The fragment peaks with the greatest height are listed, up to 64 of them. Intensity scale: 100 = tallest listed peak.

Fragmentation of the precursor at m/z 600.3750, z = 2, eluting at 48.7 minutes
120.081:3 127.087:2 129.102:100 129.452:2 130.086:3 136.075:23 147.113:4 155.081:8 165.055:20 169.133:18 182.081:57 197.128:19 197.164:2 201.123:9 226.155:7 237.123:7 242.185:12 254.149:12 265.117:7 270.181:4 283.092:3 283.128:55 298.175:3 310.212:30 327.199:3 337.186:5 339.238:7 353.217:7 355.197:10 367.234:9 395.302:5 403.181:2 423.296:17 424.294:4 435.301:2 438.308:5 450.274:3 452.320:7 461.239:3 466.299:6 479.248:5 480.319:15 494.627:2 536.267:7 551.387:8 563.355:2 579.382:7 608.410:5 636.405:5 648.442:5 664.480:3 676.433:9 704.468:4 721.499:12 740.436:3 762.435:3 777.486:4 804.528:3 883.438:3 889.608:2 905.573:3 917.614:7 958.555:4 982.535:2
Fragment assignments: 182.081 y1; 283.128 y2; 479.248 y4; 536.267 y5; 762.435 y7; 958.555 y9; 242.185 b2; 339.238 b3; 438.308 b4; 551.387 b5; 664.480 b6; 721.499 b7; 917.614 b9; 265.117 y2-H2O; 461.239 y4-H2O; 704.468 b7-NH3; 254.149 int. GPV; 298.175 int. PVT; 310.212 int. PVL; 355.197 int. GPVT; 367.234 int. LGPV; 423.296 int. PVLL; 480.319 int. PVLLG; 136.075 imm Y
What it could be:
- IKPVLLGPVTY - firm
Monoisotopic mass: 1198.7325 Da
Error: +2.4 ppm
Backbone bonds with an ion: 8 of 10
Observed mass: 1198.735 Da
Order taken from the database: I1-K2, P8-V9

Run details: Enzyme used for proteolysis: trypsin. Precursors were fragmented using HCD; instrument: Q Exactive.